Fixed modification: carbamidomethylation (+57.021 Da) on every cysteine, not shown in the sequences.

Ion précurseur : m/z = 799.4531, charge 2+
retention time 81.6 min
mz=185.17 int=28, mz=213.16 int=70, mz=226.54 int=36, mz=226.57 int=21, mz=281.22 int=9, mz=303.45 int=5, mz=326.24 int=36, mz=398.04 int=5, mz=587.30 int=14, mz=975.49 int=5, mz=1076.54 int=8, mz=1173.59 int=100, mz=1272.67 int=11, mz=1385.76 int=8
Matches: {"VLLVPTNEELMIAR": "good, 90%"}
PTMs: none | Matched intensity: 79% | Bond coverage: 5 of 13 | Protein: Acetate kinase (ackA, A0A1M7TBT8) | Location: 378-391 | Observed mass: 1596.892 Da | Stretches of unproven order: V1-L2, N7-R14
Peak labels:
mz=185.17 int=28 "a2", mz=213.16 int=70 "b2", mz=226.54 int=36 "?", mz=226.57 int=21 "?", mz=281.22 int=9 "?", mz=303.45 int=5 "?", mz=326.24 int=36 "b3", mz=398.04 int=5 "?", mz=587.30 int=14 "y10++", mz=975.49 int=5 "y8", mz=1076.54 int=8 "y9", mz=1173.59 int=100 "y10", mz=1272.67 int=11 "y11", mz=1385.76 int=8 "y12"

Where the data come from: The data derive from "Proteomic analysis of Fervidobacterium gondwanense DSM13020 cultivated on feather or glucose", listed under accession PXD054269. Sample from Fervidobacterium gondwanense DSM 13020. Proteins extracted by bead-beating, short SDS-PAGE migration, single band excised, cysteine alkylation, trypsin digestion; peptides analysed on Orbitrap Exploris 480 in data-dependent mode; spectral counting quantification. The sample: strain: DSM 13020; genome: CP126501. Proteolysis was carried out with trypsin. Measurements were performed with Orbitrap Exploris 480 as the instrument.